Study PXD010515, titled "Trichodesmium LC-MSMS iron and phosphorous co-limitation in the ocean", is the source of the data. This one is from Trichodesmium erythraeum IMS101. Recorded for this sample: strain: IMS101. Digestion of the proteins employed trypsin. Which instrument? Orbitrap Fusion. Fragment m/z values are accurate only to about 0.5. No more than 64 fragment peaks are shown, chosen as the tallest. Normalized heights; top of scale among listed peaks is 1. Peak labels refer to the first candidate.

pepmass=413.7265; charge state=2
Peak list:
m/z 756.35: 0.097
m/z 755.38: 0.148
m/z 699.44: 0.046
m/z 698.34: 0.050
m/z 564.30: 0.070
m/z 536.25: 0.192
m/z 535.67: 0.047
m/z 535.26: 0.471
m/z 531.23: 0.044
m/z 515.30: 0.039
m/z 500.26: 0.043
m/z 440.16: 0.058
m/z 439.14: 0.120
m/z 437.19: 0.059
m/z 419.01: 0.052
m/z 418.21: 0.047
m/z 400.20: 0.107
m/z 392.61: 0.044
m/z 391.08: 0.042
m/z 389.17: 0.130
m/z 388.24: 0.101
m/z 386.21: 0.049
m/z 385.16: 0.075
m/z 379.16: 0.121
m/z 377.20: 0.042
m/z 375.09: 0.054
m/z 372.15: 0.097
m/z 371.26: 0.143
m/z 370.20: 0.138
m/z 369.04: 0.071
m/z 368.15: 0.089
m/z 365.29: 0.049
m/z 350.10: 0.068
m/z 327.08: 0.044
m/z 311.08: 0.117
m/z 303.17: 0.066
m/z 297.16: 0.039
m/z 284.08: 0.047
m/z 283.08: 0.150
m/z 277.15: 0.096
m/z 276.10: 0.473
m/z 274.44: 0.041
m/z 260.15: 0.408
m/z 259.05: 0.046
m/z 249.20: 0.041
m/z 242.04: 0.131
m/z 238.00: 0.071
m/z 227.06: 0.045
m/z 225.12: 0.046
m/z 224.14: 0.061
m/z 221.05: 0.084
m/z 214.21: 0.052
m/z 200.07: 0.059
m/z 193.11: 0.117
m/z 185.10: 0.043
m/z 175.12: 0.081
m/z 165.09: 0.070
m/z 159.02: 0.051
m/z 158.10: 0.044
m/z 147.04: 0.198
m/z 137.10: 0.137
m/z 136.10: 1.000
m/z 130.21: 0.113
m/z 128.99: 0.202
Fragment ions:
- 147.04: y1
- 260.15: y2
- 388.24: y3
- 535.26: y4
- 698.34: y5
- 755.38: y6
- 128.99: b2
- 439.14: b4
- 242.04: y2-H2O
- 370.20: y3-H2O
- 371.26: y3-NH3
- 136.10: imm(Y)
Sequence: AGYFQLK
ID confidence: 99%
Molecular formula: C40H59N9O10
Theoretical neutral mass: 825.4385 Da
Precursor mass error: -0.1 ppm
Cleavages seen: 6 of 6
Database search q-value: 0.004
Protein: Uncharacterized protein (Tery_4593, Q10W05)
Residues: 121-127
Residues the ladder does not order: none